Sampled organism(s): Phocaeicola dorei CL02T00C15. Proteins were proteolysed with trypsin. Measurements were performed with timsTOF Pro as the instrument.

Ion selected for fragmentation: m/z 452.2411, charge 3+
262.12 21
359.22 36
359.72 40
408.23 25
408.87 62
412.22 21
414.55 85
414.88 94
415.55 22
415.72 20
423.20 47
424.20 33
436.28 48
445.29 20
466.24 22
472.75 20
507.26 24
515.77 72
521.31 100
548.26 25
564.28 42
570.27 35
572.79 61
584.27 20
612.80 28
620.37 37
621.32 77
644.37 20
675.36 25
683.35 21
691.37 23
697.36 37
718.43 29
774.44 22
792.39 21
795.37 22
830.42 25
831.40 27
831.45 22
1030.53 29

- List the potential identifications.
  LPNSLGDHIFNK [high, 99%]

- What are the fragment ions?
  408.23 = y3; 521.31 = y4; 830.42 = y7; 415.72 = y7(2+); 1030.53 = y9; 515.77 = y9(2+); 572.79 = y10(2+); 621.32 = y11(2+); 414.55 = y11(3+); 412.22 = b4; 697.36 = b7; 507.26 = y9-17(2+); 564.28 = y10-17(2+); 612.80 = y11-17(2+); 584.27 = int PNSLGD; 414.88 = y11(3+) iso1